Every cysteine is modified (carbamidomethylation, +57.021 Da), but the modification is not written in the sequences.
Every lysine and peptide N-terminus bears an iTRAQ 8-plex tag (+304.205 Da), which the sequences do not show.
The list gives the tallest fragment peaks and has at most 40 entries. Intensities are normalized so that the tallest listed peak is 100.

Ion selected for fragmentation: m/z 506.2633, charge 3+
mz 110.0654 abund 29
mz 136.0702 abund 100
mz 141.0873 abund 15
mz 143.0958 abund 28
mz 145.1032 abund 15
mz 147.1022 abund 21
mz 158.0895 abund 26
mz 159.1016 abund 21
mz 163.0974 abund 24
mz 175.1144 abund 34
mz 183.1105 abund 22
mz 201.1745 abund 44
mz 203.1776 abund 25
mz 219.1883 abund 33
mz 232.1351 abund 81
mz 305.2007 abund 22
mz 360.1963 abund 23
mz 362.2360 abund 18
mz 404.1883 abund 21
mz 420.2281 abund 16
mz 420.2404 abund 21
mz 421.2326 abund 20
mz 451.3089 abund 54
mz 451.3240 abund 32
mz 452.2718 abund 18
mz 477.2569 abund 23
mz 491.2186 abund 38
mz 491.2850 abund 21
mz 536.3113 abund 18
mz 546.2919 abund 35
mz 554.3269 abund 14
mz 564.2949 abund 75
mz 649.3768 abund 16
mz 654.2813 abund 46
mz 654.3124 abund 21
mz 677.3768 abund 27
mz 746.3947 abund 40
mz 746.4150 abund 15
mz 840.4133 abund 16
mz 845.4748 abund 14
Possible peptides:
1. DGSLSVYSGDGR (prob. 99%)
Modifications: only the fixed ones | Formula: C56[13C]7H101N18[15N]O24 | Intensity explained: 32% | Backbone bonds with an ion: 7 of 11 | Protein match: Protein-L-isoaspartate O-methyltransferase (Ahy_A01g002555, A0A445EQW5) | Protein positions: 152-163 | Residues the ladder does not order: S5-V6, G9-R12
Fragment ions: [(564.2949, "b3"), (654.2813, "y6"), (746.3947, "b5-H2O"), (491.2186, "y5"), (546.2919, "b3-H2O"), (677.3768, "b4"), (158.0895, "y1-NH3"), (477.2569, "b2"), (420.2404, "b1"), (404.1883, "y4"), (649.3768, "a4"), (845.4748, "b6-H2O")]

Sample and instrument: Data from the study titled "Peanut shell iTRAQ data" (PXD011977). Biological source: Arachis hypogaea. The sample: run type: fraction series; material: shell; extract: high-pH reversed-phase peptide fraction; itraq channels: mixed treatment conditions. Peptides were produced with trypsin as the protease. These spectra were measured on TripleTOF 5600.